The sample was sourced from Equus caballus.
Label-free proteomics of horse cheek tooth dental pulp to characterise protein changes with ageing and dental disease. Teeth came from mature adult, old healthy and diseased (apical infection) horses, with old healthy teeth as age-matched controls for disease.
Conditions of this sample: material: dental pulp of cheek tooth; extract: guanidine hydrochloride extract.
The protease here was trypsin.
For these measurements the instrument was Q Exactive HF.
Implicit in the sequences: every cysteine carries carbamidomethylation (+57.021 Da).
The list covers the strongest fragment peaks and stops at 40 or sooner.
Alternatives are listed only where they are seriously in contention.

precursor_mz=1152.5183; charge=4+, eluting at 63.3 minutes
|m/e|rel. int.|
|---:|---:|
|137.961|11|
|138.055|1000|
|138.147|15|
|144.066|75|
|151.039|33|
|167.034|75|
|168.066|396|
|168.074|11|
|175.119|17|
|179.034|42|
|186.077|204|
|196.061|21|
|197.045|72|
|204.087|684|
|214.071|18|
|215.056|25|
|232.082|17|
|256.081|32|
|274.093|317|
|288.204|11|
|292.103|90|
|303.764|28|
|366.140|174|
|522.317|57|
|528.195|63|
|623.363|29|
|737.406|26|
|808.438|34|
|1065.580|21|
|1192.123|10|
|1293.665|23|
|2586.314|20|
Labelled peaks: 175.12: y(1)+ +R, 288.20: y(2)+ +L, 522.32: y(4)+ +PH, 623.36: y(5)+ +T, 737.41: y(6)+ +N, 808.44: y(7)+ +A, 1065.58: y(10)+ +GSL, 138.06: oxonium HexNAc fragment, 144.07: oxonium HexNAc fragment, 168.07: oxonium HexNAc-2H2O, 186.08: oxonium HexNAc-H2O, 204.09: oxonium HexNAc, 366.14: oxonium HexHexNAc, 528.20: oxonium Hex2HexNAc, 1192.12: Y0++, 1293.67: Y1++, 2586.31: Y1+
ID: LGLSFNSISAVDNGSLANTPHLR with an N-glycan of about 2223 Da, composition not settled, taking the precursor as the M+1 isotope peak, probability 90%
Measured neutral mass: 4606.044 Da